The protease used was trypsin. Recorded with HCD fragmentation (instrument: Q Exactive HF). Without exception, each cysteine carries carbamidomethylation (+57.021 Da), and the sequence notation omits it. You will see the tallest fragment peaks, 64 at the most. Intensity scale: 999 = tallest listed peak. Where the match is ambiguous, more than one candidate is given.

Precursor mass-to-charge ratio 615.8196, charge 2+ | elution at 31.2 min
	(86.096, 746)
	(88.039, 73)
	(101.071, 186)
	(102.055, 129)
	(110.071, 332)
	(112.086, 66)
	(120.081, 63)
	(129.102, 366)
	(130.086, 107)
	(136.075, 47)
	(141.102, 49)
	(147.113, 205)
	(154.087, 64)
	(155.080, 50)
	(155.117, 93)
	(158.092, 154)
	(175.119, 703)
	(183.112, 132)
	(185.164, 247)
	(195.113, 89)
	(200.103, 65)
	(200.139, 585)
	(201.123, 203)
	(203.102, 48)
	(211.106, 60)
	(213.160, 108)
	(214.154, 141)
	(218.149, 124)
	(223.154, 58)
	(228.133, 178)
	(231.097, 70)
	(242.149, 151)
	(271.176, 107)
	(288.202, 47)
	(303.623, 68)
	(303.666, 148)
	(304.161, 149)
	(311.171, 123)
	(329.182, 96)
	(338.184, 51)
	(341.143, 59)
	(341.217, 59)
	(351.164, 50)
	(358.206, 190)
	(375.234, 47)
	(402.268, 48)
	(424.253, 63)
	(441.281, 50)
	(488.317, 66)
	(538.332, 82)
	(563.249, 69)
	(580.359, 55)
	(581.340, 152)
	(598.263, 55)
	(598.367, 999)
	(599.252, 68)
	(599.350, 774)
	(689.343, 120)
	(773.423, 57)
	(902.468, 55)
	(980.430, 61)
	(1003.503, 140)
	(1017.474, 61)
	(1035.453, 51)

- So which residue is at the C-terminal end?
  Lysine, symbol K.

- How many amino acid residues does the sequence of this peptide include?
  It contains 11 residues.

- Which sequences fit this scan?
  NLTENQEALAK
Assignment confidence: secure

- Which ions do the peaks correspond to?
  147.113 is y1, 218.149 is y2, 402.268 is y4, 773.423 is y7, 902.468 is y8, 1003.503 is y9, 228.133 is b2, 329.182 is b3, 129.102 is y1-H2O, 130.086 is y1-NH3, 201.123 is y2-NH3, 211.106 is b2-NH3, 311.171 is b3-H2O, 200.139 is a2, 86.096 is imm L/I, 101.071 is imm Q, 102.055 is imm E

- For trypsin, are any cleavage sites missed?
  The peptide contains none.

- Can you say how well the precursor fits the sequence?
  Theory gives m/z 615.8199; the error is then -0.4 ppm.